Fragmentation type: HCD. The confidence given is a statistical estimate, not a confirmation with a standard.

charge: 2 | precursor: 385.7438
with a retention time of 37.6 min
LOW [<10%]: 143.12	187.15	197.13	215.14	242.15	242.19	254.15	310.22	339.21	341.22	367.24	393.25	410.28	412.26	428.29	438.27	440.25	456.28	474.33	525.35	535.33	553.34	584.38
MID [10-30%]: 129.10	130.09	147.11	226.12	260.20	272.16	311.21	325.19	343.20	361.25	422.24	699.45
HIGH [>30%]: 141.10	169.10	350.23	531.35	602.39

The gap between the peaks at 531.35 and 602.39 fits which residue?
The residue mass of alanine (A) is 71.04, which matches the gap of 71.04.

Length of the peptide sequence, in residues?
It has 8 residues.

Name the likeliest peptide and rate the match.
APAGITLK
Assignment confidence: secure, 99%

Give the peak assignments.
y1-H2O 129.10; y1-NH3 130.09; a2 141.10; y1 147.11; b2 169.10; int(IT-CO) 187.15; int(IT-H2O) 197.13; int(IT) 215.14; int(PAG) 226.12; int(AGI) 242.15; y2-H2O 242.19; int(GIT-H2O) 254.15; y2 260.20; int(GIT) 272.16; int(PAGI) 339.21; y7-H2O++ 341.22; int(AGIT) 343.20; y7++ 350.23; y3 361.25; int(PAGIT) 440.25; y4 474.33; y5 531.35; int(PAGITL) 553.34; y6-H2O 584.38; y6 602.39; y7 699.45